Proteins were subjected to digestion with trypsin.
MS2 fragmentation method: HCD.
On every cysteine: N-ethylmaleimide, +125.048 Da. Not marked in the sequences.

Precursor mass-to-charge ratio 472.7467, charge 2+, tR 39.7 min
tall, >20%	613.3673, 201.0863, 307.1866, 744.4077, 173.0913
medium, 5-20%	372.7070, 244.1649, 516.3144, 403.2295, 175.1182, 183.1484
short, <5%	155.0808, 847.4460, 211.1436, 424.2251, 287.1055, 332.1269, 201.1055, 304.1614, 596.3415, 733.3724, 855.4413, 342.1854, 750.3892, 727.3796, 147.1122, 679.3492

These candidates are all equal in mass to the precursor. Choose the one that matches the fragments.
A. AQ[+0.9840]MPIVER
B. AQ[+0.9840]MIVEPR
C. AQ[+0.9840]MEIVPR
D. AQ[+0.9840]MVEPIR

The answer is A.

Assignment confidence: 98%
Fragment ions:
a2: 173.0913
y1: 175.1182
internal PI-CO: 183.1484
b2: 201.0863
internal PI: 211.1436
y2: 304.1614
y5^2: 307.1866
b3: 332.1269
internal MPI: 342.1854
y6^2: 372.7070
y3: 403.2295
y4: 516.3144
y5-NH3: 596.3415
y5: 613.3673
y6-NH3: 727.3796
y6: 744.4077
y7-H2O: 855.4413